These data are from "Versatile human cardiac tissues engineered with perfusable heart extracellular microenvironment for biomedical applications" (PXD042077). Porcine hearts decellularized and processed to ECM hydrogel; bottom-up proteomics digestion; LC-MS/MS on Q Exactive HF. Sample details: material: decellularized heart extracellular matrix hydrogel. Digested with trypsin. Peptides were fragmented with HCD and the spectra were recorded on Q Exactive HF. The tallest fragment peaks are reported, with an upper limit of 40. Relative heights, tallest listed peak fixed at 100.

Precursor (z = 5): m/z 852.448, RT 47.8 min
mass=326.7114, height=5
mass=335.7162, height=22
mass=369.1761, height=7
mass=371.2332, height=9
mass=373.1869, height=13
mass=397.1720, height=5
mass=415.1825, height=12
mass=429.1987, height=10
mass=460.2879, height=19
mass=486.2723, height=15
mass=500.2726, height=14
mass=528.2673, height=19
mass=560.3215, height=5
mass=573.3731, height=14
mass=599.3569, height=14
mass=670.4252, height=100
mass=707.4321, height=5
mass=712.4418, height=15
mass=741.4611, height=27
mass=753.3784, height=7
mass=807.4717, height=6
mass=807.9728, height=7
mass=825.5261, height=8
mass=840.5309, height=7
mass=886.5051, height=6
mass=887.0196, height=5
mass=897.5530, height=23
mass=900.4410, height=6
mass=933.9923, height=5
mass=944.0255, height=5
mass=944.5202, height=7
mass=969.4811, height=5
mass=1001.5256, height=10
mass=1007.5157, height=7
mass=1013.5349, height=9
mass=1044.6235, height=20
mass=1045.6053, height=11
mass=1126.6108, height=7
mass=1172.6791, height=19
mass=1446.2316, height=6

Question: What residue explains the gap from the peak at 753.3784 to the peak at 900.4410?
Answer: The difference is 147.0626, which corresponds to phenylalanine (F), residue mass 147.0684.

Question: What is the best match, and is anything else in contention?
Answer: IEEGVPQFLILISSGKSDDEVDDSAAELKQFGVAPLTIAR
Posterior probability: 0.99

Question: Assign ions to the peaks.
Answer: y4 = 460.2879; y5 = 573.3731; y6 = 670.4252; y6²⁺ = 335.7162; y7 = 741.4611; y7²⁺ = 371.2332; y8 = 840.5309; y9 = 897.5530; y10 = 1044.6235; y11 = 1172.6791; y13²⁺ = 707.4321; y15²⁺ = 807.4717; y17²⁺ = 886.5051; y18²⁺ = 944.0255; y19²⁺ = 1001.5256; y28³⁺ = 969.4811; b4 = 429.1987; b5 = 528.2673; b7 = 753.3784; b8 = 900.4410; b9 = 1013.5349; b10 = 1126.6108; y6-H2O²⁺ = 326.7114; a5 = 500.2726; PQF internal = 373.1869; EEGV internal = 415.1825; PQFL internal = 486.2723; PQFLI internal = 599.3569; PQFLIL internal = 712.4418; y15²⁺ 13C = 807.9728; y18²⁺ 13C = 944.5202